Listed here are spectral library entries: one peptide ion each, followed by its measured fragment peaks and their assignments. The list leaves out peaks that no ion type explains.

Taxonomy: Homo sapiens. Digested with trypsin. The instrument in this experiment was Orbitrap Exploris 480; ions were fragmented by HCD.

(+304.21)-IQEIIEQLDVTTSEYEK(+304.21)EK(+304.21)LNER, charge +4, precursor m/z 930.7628
#1 pk 675.399 100 b3+
#2 pk 788.484 77 b4+
#3 pk 418.299 34 b1+
#4 pk 901.568 25 b5+
#5 pk 546.357 20 b2+
#6 pk 1030.609 16 b6+
#7 pk 175.119 15 y1+
#8 pk 1118.110 15 y13++
#9 pk 305.214 12 whole tag
#10 pk 1225.158 12 y15++
#11 pk 258.108 12 QE internal
#12 pk 243.134 11 EI internal
#13 pk 240.098 10 QE-H2O internal
#14 pk 390.305 9 a1+
#15 pk 647.404 8 a3+
#16 pk 371.192 8 QEI internal
#17 pk 760.490 7 a4+
#18 pk 1281.697 7 y16++
#19 pk 1067.586 7 y12++
#20 pk 1167.642 5 y14++
#21 pk 136.076 5 Imm-Y
#22 pk 1158.669 5 b7+
#23 pk 963.592 5 y5+
#24 pk 1017.060 4 y11++
#25 pk 201.124 4 VT internal
Est. probability: 99%

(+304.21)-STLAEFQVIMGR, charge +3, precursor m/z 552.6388
#1 pk 120.081 100 Imm-F
#2 pk 305.215 36 whole tag
#3 pk 606.378 18 b3+
#4 pk 175.119 17 y1+
#5 pk 493.294 16 b2+
#6 pk 575.333 13 y5+
#7 pk 476.265 12 y4+
#8 pk 806.457 11 b5+
#9 pk 677.414 10 b4+
#10 pk 686.366 8 y6-NH3+
Est. probability: 99%

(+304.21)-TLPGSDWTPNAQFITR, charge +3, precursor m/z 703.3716
#1 pk 159.092 100 Imm-W
#2 pk 946.510 79 y8+
#3 pk 519.346 63 b2+
#4 pk 120.081 53 Imm-F
#5 pk 406.262 47 b1+
#6 pk 875.479 42 b6+
#7 pk 175.119 33 y1+
#8 pk 305.215 21 whole tag
#9 pk 212.103 21 PN internal
#10 pk 849.457 20 y7+
#11 pk 735.414 18 y6+
#12 pk 357.141 17 PGSD internal
#13 pk 283.140 17 PNA internal
#14 pk 155.082 15 PG internal
#15 pk 501.335 11 b2-H2O+
#16 pk 664.378 11 y5+
#17 pk 491.352 10 a2+
#18 pk 536.319 10 y4+
#19 pk 276.167 10 y2+
#20 pk 411.199 8 PNAQ internal
#21 pk 1047.557 6 y9+
#22 pk 259.140 6 y2-NH3+
#23 pk 389.251 6 y3+
#24 pk 158.092 6 y1-NH3+
Est. probability: 99%

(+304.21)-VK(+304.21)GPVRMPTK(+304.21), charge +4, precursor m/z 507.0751
#1 pk 305.214 100 whole tag
#2 pk 447.307 97 b3++
#3 pk 649.420 94 y3+
#4 pk 451.320 71 y1+
#5 pk 404.283 55 b1+
#6 pk 552.367 52 y2+
#7 pk 614.905 42 b6-NH3++
#8 pk 376.288 37 a1+
#9 pk 780.463 28 y4+
#10 pk 415.948 25 b6+++
Est. probability: 99%

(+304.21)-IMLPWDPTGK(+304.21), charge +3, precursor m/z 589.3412
#1 pk 549.339 100 b2+
#2 pk 418.299 62 b1+
#3 pk 662.423 59 b3+
#4 pk 508.341 53 y2+
#5 pk 609.389 49 y3+
#6 pk 706.442 34 y4+
#7 pk 399.166 27 PWD internal
#8 pk 390.304 24 a1+
#9 pk 305.215 21 whole tag
#10 pk 171.113 18 PT-CO internal
#11 pk 451.320 14 y1+
#12 pk 256.145 14 PW-CO internal
#13 pk 634.428 14 a3+
#14 pk 284.140 11 PW internal
#15 pk 353.725 10 y4++
#16 pk 521.344 7 a2+
#17 pk 185.092 7 DP-CO internal
#18 pk 199.108 6 PT internal
#19 pk 159.092 5 Imm-W
#20 pk 591.379 5 y3-H2O+
#21 pk 1060.585 3 b6+
#22 pk 821.470 3 y5+
#23 pk 213.087 3 DP internal
#24 pk 688.430 2 y4-H2O+
Est. probability: 99%